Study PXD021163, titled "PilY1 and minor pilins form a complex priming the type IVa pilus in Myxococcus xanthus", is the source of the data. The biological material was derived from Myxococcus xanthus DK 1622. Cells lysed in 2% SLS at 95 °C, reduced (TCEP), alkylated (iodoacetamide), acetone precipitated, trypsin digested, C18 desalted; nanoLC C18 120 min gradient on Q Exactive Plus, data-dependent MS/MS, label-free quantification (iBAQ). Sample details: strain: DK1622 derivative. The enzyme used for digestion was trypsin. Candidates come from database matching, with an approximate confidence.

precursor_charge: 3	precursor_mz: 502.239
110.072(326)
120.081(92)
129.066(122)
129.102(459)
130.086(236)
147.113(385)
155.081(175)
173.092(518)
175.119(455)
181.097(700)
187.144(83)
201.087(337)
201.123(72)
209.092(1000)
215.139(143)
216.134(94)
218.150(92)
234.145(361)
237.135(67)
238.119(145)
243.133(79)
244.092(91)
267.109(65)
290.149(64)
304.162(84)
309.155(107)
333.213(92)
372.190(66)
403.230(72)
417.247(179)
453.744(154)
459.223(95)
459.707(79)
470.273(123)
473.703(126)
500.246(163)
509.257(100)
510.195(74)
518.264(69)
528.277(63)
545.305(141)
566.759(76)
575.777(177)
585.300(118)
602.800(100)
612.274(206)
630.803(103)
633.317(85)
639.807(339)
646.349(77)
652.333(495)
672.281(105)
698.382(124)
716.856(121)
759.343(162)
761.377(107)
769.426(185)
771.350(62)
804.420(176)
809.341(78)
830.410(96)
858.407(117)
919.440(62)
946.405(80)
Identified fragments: 147.113 is y1 +K, 234.145 is y2 +S, 333.213 is y3 +V, 470.273 is y4 +H, 585.300 is y5 +D, 698.382 is y6 +L, 769.426 is y7 +A, 453.744 is y8++ +H, 518.264 is y9++ +E, 575.777 is y10++ +D, 639.807 is y12++ +GA, 459.223 is y13+++ +P, 129.102 is y1-H2O, 130.086 is y1-NH3, 216.134 is y2-H2O, 509.257 is y9-H2O++, 630.803 is y12-H2O++, 209.092 is b2-H2O, 244.092 is internal-GAD, 110.072 is immonium H
Possible sequences:
- EPGADEHALDHVSK (99%)
Modified residues: none
Calculated mass: 1503.6954 Da
Explained intensity: 41%
Cleavages seen: 12 of 13
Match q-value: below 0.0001
Taxon: Myxococcus xanthus
Neutral mass: 1503.695 Da
Order taken from the database: G3-A4